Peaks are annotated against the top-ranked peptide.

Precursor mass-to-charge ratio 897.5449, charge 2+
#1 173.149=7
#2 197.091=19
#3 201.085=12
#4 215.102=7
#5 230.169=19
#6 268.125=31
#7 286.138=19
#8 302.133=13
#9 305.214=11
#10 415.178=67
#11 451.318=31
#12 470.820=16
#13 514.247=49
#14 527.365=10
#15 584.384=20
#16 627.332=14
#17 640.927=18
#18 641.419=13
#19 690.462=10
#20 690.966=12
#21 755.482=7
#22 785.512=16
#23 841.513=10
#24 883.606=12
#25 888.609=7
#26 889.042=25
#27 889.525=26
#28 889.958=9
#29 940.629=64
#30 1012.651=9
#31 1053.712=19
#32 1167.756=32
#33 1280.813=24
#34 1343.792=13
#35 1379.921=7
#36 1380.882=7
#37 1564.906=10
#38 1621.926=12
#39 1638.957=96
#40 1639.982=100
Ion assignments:
451.318	y1 +K[TMTpro]
883.606	y2 +K[TMTpro]
940.629	y3 +G
1053.712	y4 +I
1167.756	y5 +N
584.384	y5++
640.927	y6++ +L
1379.921	y7 +V
690.462	y7++
215.102	b2 +[Acetyl]-AT
286.138	b3 +A
415.178	b4 +E
514.247	b5 +V
627.332	b6 +L
1343.792	b10
197.091	b2-H2O
268.125	b3-H2O
889.042	precursor-NH3++
201.085	int AE
302.133	int TAE
305.214	cleaved tag
690.966	y7++ isotope
Possible identities:
* [Acetyl]-ATAEVLNIGK[TMTpro]K[TMTpro], 99%
Mods: acetylation on the N-terminus, a TMTpro tag on K10 and a TMTpro tag on K11
Molecular formula: C68[13C]14H142N16[15N]4O23
Mass error: -8.7 ppm
Matched intensity: 56%
Source protein: Bifunctional phosphoribosylaminoimidazole carboxylase/phosphoribosylaminoimidazole succinocarboxamide synthetase (PAICS, P22234)
Protein's organism: Homo sapiens
Precursor neutral mass: 1793.075 Da
Residues the ladder does not order: A1-T2

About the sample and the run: Species listed for the study: Homo sapiens and Bos taurus. Tryptic digests labelled with TMTpro, quenched/treated with Tris, hydroxylamine or methylamine (or methanol, ammonium hydroxide for protein mix, 3 h); channels pooled and phosphopeptides enriched with magnetic Zr IMAC beads; LC-MS/MS on Orbitrap Ascend. Sample details: strain: Expi293; material: cell line tryptic peptides; treatment: Tris quench. The protein sample was treated with trypsin for digestion. Instrument = Orbitrap Ascend; fragmentation = HCD.